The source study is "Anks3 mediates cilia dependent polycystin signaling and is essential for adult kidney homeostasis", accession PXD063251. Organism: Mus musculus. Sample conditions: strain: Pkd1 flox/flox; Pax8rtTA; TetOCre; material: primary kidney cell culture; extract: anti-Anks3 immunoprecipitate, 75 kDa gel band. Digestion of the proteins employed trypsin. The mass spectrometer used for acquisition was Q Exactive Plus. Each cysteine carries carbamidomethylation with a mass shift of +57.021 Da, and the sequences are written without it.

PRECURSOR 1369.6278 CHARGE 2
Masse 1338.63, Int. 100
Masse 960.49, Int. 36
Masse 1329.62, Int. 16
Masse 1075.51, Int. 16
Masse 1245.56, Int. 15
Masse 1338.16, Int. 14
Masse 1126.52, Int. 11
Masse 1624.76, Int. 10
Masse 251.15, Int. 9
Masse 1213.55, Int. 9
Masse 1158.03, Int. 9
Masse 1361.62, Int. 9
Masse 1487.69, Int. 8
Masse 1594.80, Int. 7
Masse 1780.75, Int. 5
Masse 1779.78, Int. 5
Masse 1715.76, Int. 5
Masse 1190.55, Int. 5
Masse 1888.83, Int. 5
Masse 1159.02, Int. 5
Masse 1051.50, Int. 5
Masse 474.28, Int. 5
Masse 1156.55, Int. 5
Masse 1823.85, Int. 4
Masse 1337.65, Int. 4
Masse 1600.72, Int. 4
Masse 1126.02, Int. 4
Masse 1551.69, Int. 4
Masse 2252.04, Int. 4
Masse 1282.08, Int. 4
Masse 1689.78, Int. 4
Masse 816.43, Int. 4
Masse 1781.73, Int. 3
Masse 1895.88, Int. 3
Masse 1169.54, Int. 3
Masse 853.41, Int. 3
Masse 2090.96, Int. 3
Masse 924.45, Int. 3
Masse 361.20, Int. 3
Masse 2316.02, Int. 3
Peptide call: LHSSPQMAAQHNM[+15.9949]VDDGSGGVEIWR (prob. 85%); alternatively anything else (prob. 15%)
Mods: oxidation on M13
Elemental formula: C114H176N36O39S2
Monoisotopic mass: 2737.2337 Da
Matched intensity: 22%
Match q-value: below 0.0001
Organism: Mus musculus
Ion assignments: b2 = 251.15, y2 = 361.20, y3 = 474.28, y7 = 816.43, y9 = 960.49, b10 = 1051.50, y10 = 1075.51, y11 = 1190.55